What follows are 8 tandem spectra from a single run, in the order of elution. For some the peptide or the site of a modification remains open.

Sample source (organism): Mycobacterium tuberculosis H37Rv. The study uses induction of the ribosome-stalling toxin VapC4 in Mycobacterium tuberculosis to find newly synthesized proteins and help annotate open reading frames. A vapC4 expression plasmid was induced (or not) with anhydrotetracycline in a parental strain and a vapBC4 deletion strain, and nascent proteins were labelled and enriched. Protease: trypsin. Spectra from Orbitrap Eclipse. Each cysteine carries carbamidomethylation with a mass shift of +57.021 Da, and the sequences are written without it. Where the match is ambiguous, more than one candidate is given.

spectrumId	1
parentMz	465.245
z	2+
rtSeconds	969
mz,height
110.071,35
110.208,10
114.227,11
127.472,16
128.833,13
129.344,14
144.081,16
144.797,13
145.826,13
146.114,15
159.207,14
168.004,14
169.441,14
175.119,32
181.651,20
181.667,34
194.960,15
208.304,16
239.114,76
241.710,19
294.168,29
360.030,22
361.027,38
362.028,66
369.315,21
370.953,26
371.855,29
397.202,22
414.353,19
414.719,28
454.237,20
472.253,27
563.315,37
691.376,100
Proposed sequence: THQITSSR, likely
Matched peaks: 691.376 -> y(6), 239.114 -> b(2), 563.315 -> y(5), 110.071 -> immonium H, 175.119 -> y(1), 414.719 -> y(7)^2+

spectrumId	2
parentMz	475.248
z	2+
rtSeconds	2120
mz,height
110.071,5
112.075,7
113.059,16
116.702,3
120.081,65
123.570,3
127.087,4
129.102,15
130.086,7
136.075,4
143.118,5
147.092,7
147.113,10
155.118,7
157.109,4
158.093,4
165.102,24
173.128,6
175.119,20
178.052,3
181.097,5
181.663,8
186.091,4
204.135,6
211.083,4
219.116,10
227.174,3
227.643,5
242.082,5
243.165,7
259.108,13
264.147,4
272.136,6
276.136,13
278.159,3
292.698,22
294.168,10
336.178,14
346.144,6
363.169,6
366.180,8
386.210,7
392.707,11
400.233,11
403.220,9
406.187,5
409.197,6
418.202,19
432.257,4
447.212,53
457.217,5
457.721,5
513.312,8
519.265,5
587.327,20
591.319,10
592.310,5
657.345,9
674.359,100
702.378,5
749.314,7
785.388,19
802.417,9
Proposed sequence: FQSLGQNR, likely
Matched peaks: 674.359 -> y(6), 120.081 -> immonium F, 175.119 -> y(1), 587.327 -> y(5), 785.388 -> y(7)-NH3, 259.108 -> b(2)-NH3, 276.136 -> b(2), 392.707 -> y(7)-H2O^2+, 294.168 -> y(5)^2+, 802.417 -> y(7), 363.169 -> b(3), 272.136 -> y(2)-NH3, 346.144 -> b(3)-NH3, 457.217 -> y(4)-NH3, 158.093 -> y(1)-NH3, 157.109 -> y(1)-H2O

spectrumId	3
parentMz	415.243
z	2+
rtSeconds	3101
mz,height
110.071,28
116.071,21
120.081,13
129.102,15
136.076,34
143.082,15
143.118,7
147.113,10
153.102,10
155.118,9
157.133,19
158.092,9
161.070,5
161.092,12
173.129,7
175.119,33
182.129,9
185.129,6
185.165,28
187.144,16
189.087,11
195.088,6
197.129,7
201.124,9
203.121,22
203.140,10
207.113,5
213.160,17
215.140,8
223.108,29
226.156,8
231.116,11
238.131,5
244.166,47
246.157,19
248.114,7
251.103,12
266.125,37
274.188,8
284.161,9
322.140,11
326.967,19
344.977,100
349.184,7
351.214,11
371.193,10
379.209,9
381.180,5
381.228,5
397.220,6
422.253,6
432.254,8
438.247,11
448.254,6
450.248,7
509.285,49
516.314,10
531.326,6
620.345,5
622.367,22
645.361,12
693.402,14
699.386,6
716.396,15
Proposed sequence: LAEIEVR, likely
Matched peaks: 175.119 -> y(1), 157.133 -> a(2), 716.396 -> y(6), 645.361 -> y(5), 516.314 -> y(4), 158.092 -> y(1)-NH3, 274.188 -> y(2), 185.129 -> b(2)
Probably co-isolated: STLSYAIAGHPK (3+), giving 147.113 -> y(1), 189.087 -> b(2), 244.166 -> y(2), 438.247 -> y(4), 509.285 -> y(5), 622.367 -> y(6), 693.402 -> y(7)

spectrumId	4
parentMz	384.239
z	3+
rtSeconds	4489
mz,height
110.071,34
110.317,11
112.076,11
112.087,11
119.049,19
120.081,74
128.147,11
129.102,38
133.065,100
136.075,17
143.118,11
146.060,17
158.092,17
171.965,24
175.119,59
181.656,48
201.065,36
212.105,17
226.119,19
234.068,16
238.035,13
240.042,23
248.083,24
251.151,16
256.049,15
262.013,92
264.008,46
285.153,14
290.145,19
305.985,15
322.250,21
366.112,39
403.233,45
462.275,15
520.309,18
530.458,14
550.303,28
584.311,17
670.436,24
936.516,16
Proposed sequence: none found

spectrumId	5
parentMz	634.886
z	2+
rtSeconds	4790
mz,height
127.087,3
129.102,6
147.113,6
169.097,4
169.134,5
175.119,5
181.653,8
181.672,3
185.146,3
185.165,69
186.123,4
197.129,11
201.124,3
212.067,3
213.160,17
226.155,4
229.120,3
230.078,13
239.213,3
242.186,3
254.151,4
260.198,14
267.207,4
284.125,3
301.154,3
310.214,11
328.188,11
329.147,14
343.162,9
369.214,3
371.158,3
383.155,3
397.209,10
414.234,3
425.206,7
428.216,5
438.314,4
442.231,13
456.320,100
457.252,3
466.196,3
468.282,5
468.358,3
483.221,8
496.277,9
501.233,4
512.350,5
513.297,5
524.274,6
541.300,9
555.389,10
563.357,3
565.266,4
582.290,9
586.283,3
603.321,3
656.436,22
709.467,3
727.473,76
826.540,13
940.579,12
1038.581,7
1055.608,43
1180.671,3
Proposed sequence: no peptide assigned
Seems to contain ions of: VIDNVATVPVLK (2+), giving 147.113 -> y(1), 213.160 -> b(2), 260.198 -> y(2), 328.188 -> b(3), 442.231 -> b(4), 456.320 -> y(4), 541.300 -> b(5), 555.389 -> y(5), 656.436 -> y(6), 727.473 -> y(7), 826.540 -> y(8), 940.579 -> y(9), 1055.608 -> y(10)

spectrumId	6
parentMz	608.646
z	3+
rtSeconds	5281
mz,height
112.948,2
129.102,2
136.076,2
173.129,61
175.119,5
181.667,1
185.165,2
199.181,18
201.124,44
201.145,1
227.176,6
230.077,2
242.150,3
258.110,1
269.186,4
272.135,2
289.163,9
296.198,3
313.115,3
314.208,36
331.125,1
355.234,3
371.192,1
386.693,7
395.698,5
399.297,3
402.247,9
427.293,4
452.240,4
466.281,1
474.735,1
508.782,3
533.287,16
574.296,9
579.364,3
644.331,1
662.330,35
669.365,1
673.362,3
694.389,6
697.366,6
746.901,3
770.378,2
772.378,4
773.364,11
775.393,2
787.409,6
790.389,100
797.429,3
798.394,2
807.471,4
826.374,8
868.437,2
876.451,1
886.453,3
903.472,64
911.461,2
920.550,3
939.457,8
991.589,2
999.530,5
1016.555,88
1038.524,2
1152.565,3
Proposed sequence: no peptide assigned
Seems to contain ions of: TVLIQEMINR (2+), giving 175.119 -> y(1), 201.124 -> b(2), 289.163 -> y(2), 314.208 -> b(3), 402.247 -> y(3), 427.293 -> b(4), 533.287 -> y(4), 662.330 -> y(5), 790.389 -> y(6), 903.472 -> y(7), 1016.555 -> y(8)

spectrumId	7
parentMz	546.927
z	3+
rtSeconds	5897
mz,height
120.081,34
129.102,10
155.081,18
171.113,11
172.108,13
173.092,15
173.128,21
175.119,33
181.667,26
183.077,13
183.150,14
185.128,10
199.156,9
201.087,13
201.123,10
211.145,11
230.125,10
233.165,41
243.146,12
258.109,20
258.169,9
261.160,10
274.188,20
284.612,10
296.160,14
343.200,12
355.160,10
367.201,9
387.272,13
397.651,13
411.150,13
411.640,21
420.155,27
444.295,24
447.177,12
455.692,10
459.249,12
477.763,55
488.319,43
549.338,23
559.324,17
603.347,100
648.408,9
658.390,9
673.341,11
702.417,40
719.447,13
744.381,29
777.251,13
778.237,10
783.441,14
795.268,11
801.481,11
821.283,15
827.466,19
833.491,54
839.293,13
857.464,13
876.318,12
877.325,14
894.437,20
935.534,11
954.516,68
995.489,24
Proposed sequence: no peptide assigned

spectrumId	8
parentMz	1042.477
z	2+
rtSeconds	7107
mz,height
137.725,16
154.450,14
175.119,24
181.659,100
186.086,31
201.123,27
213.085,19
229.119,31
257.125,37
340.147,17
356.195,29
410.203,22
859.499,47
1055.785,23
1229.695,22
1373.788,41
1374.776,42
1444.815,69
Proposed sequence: no reliable match